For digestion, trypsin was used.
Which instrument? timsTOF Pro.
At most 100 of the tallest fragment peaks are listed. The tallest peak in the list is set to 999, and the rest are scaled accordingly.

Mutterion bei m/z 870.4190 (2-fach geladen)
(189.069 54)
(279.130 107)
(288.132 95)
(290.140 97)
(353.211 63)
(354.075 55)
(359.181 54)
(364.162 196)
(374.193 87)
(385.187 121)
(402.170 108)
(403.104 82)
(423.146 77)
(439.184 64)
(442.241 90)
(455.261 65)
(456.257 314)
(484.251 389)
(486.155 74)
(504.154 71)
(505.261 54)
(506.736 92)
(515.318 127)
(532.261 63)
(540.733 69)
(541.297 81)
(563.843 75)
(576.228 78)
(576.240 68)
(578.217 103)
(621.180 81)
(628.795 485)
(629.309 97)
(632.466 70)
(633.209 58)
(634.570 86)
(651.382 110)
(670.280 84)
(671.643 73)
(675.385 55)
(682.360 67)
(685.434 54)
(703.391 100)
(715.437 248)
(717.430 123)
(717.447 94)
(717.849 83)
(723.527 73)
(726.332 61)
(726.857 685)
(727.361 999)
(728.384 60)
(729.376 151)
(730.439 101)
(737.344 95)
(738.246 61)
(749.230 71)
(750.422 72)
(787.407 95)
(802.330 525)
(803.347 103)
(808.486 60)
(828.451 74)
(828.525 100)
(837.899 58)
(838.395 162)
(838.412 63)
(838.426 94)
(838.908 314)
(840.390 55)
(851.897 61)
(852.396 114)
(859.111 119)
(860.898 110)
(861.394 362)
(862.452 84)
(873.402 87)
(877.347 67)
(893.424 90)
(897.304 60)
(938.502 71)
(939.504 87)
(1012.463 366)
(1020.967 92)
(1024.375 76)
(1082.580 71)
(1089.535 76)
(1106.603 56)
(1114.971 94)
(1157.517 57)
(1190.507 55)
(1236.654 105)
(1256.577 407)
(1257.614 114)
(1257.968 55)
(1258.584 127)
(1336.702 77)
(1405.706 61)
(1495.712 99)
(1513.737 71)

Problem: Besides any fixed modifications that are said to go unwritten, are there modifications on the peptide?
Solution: Yes. Modification(s): carbamidomethylation on C15.

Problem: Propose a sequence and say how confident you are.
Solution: MGVPVPFPIPEPDGC(cam)K
Certainty: near certain

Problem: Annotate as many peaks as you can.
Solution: 189.069 b2, 288.132 b3, 364.162 y3, 385.187 b4, 455.261 internal PFPI, 456.257 a5, 484.251 b5, 506.736 y9(2+), 576.240 y5, 628.795 y11(2+), 651.382 internal PVPFPI, 717.849 y13-H2O(2+), 726.857 y13(2+), 727.361 y13(2+) iso1, 728.384 b7, 802.330 y7, 938.502 b9, 1012.463 y9, 1256.577 y11

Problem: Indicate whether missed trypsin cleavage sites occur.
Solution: No missed sites.

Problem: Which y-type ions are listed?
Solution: y3, y5, y7, y9, y11 and y13.

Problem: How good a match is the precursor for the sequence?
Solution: The calculated m/z comes out at 870.4284, for an error of -10.8 ppm.